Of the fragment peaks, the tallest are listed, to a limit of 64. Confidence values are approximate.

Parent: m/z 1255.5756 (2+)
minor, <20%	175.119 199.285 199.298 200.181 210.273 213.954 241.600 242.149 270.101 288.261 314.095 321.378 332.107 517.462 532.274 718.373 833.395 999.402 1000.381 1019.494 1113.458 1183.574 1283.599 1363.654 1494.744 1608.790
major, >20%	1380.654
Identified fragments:
- 175.119: y1
- 532.274: y4
- 718.373: y6
- 833.395: y7
- 1019.494: y9
- 1283.599: y11
- 1380.654: y12
- 242.149: b2
- 999.402: b9-H2O
- 1000.381: b9-NH3
- 1113.458: b10-NH3
- 314.095: int. SED-H2O
- 332.107: int. SED
Likeliest peptide: QLSEDESNNLPTYSVDSVEVER
Conf.: 90%
Modifications: none; Calculated monoisotopic mass: 2509.1456 Da; Precursor error: -3.6 ppm; Matched intensity: 81%; Backbone bonds with an ion: 8 of 21; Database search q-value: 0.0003; Protein match: Complement component 1 Q subcomponent-binding protein, mitochondrial (A0A5K4FBN8); Protein's organism: Schistosoma mansoni

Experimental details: The sample originates from Schistosoma mansoni. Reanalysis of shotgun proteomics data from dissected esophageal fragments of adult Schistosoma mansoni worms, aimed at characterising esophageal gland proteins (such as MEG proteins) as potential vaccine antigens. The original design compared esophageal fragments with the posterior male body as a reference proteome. Experimental condition: material: esophageal fragment of adult worm; time: adult, 45 days after mouse infection. Protein digestion was performed with trypsin. Source instrument: Q Exactive HF.